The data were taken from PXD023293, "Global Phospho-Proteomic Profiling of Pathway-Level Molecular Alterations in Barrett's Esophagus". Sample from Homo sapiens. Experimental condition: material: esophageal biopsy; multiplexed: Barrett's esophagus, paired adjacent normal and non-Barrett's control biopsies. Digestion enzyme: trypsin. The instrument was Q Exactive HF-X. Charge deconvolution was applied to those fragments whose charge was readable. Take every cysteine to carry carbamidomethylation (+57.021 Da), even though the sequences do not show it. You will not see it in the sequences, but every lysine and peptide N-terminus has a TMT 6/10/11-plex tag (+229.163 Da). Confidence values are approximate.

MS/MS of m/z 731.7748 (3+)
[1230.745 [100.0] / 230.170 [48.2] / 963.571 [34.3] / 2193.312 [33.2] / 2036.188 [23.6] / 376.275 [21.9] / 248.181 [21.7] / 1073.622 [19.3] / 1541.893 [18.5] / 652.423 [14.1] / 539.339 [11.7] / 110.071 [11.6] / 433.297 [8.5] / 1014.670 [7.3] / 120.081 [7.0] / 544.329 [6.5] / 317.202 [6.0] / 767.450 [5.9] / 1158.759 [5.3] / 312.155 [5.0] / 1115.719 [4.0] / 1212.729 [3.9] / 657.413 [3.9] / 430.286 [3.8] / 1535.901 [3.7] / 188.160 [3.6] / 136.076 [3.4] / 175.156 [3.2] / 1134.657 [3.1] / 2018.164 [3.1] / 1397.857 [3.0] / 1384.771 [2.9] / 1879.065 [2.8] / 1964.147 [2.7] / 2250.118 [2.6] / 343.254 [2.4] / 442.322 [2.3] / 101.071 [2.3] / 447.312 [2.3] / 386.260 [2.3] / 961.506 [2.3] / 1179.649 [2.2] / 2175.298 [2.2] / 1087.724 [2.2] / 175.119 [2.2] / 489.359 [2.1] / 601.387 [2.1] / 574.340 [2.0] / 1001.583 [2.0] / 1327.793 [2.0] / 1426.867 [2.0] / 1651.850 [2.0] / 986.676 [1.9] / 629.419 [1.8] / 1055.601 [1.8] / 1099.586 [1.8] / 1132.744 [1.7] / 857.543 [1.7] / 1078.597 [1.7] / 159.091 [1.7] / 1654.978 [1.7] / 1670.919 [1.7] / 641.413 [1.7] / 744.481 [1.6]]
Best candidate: SLNIKTDPVDIYK - 99%
Modifications: only the fixed ones
Formula: C92[13C]12H172N19[15N]3O28
Mass error: +0.0 ppm
Intensity explained: 68%
Cleavages seen: 12 of 12
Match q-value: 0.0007
Fragment annotation: 1230.745 is b7 | 230.170 is tag ion | 963.571 is y6 | 2193.312 is p | 376.275 is y1 | 1541.893 is b10 | 652.423 is y3 | 539.339 is y2 | 1014.670 is b5 | 544.329 is b3 | 317.202 is b1 | 767.450 is y4 | 312.155 is int. DPV | 1115.719 is b6 | 1212.729 is b7-H2O | 657.413 is b4 | 430.286 is b2 | 136.076 is Y immonium | 1179.649 is y8 | 1087.724 is a6 | 574.340 is int. KTD | 1327.793 is b8 | 1426.867 is b9 | 986.676 is a5 | 629.419 is a4 | 1078.597 is y7 | 1654.978 is b11